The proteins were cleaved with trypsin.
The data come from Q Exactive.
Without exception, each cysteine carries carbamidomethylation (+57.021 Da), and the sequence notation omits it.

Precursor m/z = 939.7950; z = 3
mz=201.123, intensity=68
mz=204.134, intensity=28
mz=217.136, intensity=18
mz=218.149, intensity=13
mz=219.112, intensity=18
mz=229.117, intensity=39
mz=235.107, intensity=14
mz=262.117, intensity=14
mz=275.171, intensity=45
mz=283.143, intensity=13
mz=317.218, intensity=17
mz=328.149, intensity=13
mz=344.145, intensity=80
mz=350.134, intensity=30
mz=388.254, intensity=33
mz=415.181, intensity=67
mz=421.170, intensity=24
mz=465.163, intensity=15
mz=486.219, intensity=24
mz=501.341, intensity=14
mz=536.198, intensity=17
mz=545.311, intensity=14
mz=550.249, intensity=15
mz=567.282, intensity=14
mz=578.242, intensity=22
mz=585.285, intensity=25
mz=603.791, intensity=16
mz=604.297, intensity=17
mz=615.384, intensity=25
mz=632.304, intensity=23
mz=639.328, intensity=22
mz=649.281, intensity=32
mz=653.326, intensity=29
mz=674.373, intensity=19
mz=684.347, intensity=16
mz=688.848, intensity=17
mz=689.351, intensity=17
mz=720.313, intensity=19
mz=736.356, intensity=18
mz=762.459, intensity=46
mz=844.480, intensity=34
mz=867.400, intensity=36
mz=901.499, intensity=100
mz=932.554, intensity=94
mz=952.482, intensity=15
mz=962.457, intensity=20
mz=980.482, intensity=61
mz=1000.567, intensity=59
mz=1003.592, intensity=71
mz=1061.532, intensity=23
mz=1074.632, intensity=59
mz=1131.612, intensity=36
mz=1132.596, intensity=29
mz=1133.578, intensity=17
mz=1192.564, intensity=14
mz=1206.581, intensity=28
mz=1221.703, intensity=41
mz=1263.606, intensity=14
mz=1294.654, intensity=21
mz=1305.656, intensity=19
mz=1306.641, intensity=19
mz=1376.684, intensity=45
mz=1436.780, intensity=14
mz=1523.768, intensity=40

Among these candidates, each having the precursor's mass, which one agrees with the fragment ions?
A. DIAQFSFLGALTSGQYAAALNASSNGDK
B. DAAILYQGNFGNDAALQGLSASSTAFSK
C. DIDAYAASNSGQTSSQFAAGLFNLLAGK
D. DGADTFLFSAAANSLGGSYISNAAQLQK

Choose C, DIDAYAASNSGQTSSQFAAGLFNLLAGK.

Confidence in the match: near certain
Peak assignments: 932.55 y9; 344.15 b3; 1003.59 y10; 201.12 a2; 415.18 b4; 1074.63 y11; 762.46 y7; 275.17 y3; 1221.70 y12; 229.12 b2; 388.25 y4; 649.28 b6; 350.13 int. DAY; 204.13 y2; 615.38 y6; 421.17 int. DAYA; 578.24 b5; 720.31 b7; 219.11 int. FA; 550.25 a5; 501.34 y5; 235.11 int. AY; 262.12 int. FN; 1436.78 y14